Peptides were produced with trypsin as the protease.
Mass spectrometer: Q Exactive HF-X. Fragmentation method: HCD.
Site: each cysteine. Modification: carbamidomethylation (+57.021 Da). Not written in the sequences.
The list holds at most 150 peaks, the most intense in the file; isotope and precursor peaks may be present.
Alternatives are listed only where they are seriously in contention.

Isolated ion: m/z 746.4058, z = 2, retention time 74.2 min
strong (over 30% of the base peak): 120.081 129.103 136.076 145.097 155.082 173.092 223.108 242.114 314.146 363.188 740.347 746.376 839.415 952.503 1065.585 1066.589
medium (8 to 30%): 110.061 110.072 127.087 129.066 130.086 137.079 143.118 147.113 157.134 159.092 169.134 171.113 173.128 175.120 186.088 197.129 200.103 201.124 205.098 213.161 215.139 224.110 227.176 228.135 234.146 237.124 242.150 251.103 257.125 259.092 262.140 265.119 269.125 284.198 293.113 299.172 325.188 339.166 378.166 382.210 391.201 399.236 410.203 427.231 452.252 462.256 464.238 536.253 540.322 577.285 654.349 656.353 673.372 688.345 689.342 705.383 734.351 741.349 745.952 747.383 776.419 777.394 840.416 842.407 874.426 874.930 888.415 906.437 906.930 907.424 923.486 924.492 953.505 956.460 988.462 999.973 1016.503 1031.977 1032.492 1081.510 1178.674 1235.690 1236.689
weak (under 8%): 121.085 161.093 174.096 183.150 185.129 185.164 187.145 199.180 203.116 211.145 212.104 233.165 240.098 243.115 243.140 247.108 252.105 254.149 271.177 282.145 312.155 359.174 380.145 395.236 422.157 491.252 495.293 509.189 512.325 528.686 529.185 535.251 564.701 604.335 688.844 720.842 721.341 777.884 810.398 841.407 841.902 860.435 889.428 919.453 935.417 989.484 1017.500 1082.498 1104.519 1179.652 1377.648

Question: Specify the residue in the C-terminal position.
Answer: Lysine, K.

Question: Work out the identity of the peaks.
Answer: 147.11 = y1 +K, 262.14 = y2 +D, 363.19 = y3 +T, 462.26 = y4 +V, 577.29 = y5 +D, 740.35 = y6 +Y, 839.42 = y7 +V, 952.50 = y8 +L, 1065.59 = y9 +L, 1178.67 = y10 +I, 1235.69 = y11 +G, 129.07 = b2 +GA, 257.13 = b3 +Q, 314.15 = b4 +G, 427.23 = b5 +I, 129.10 = y1-H2O, 130.09 = y1-NH3, 673.37 = y12-H2O^2, 240.10 = b3-NH3, 410.20 = b5-NH3, 399.24 = a5, 284.20 = int GIL, 299.17 = int QGI, 378.17 = int VYD, 491.25 = int LVYD, 136.08 = immonium Y, 137.08 = immonium Y iso1, 741.35 = y6 iso1, 840.42 = y7 iso1, 953.51 = y8 iso1, 1066.59 = y9 iso1, 1236.69 = y11 iso1

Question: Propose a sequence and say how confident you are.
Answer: GAQGILLVYDVTDK (very high)

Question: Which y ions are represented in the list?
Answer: y1, y2, y3, y4, y5, y6, y7, y8, y9, y10 and y11.

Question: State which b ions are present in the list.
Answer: b2, b3, b4 and b5.

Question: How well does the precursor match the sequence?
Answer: The calculated m/z equals 746.4063; accordingly, the error equals -0.7 ppm.

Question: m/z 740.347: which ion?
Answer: That's y6 at m/z 740.347, in other words the last 6 residues (YDVTDK), charge 1+.